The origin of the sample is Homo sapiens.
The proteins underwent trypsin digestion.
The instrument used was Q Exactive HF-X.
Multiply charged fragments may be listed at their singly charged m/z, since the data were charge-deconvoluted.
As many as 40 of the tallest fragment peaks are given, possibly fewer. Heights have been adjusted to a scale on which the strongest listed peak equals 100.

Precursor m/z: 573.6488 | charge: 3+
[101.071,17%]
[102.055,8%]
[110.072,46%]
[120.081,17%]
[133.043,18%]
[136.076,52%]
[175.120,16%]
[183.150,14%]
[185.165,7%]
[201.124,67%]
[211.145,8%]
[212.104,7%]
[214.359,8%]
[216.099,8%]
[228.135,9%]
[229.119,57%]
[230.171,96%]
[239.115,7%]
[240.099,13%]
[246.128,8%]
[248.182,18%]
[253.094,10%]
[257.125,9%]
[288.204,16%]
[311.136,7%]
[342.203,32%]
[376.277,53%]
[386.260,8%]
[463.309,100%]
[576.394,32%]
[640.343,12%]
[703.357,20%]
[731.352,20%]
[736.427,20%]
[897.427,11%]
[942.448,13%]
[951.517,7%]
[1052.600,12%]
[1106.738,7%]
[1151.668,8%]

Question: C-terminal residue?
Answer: K, that is, lysine.

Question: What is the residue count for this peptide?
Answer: 13 amino acid residues.

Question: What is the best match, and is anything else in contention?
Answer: DLLVQQASQC[Carbamidomethyl]LSK[TMT6plex]
Reliability: 0.99

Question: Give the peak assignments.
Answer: y1 +K[TMT6plex] (376.277), y2 +S (463.309), y3 +L (576.394), y4 +C[Carbamidomethyl] (736.427), y6 +SQ (951.517), b2 +DL (229.119), b3 +L (342.203), a2 (201.124), int(SQ) (216.099), int(VQ) (228.135), int(QQ) (257.125), immonium Q (101.071), immonium C(cam) (133.043), whole tag (230.171)

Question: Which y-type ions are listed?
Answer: y1, y2, y3, y4 and y6.

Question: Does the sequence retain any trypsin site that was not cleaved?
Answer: None.